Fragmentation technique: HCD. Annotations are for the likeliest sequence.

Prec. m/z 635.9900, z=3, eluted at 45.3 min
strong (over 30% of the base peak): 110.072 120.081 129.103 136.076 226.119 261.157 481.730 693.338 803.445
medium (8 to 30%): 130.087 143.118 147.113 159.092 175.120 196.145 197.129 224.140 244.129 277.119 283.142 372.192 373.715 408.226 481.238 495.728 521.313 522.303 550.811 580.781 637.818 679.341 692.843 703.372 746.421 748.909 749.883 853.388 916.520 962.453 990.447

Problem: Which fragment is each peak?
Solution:
147.113 y1
261.157 y2
408.226 y3
521.313 y4
746.421 y6
373.715 y6 2+
803.445 y7
916.520 y8
703.372 y13 2+
372.192 b3
853.388 b8
990.447 b9
495.728 b9 2+
580.781 b11 2+
693.338 b13 2+
749.883 b14 2+
129.103 y1-H2O
130.087 y1-NH3
244.129 y2-NH3
197.129 a2
962.453 a9
226.119 int. PQ
277.119 int. FE
283.142 int. GPQ
110.072 imm H
120.081 imm F

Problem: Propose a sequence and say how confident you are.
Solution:
1) [Gln->pyro-Glu]-QLFESHAGHLGPQLFNK - 90%

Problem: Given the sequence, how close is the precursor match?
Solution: Theoretical m/z 635.9917; mass error -2.7 ppm.